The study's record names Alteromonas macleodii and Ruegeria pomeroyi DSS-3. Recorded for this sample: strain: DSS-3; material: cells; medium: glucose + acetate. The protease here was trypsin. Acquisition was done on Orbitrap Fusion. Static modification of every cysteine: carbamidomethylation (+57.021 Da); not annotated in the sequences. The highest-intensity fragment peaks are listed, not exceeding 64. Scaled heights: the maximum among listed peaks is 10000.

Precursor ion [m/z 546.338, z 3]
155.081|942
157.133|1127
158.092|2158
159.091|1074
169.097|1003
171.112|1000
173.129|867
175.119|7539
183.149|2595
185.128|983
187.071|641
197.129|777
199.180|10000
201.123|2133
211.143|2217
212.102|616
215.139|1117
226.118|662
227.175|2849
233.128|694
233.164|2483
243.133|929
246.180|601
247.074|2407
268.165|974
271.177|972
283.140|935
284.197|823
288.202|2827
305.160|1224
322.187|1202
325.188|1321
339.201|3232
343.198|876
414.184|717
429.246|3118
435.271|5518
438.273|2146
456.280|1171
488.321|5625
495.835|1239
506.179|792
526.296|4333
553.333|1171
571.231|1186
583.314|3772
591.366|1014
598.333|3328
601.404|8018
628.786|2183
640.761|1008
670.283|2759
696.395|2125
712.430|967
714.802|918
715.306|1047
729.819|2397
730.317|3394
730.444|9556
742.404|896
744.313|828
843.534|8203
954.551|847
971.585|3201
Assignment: LIGATPLQIELSLIR
Posterior probability: 99%
Mods: none
Molecular formula: C75H133N19O21
Share of listed intensity explained: 58%
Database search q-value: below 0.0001
Protein: Homoserine O-acetyltransferase (metAA, Q5LSN6)
Protein positions: 57-71
Measured neutral mass: 1635.992 Da
Residues whose order the peaks leave open: A4-T5, S12-L13
Explained peaks: y1 = 175.119, y2 = 288.202, y4 = 488.321, y5 = 601.404, y6 = 730.444, y7 = 843.534, y8 = 971.585, y10++ = 591.366, b2 = 227.175, b3 = 284.197, b5 = 456.280, b6 = 553.333, y1-NH3 = 158.092, y2-NH3 = 271.177, y6-H2O = 712.430, y8-NH3 = 954.551, b5-H2O = 438.273, a2 = 199.180, int. IG = 171.112, int. LS-CO = 173.129, int. PL-CO = 183.149, int. LS = 201.123, int. PL = 211.143, int. IE-CO = 215.139, int. IE = 243.133, int. PLQ = 339.201, int. IGAT = 343.198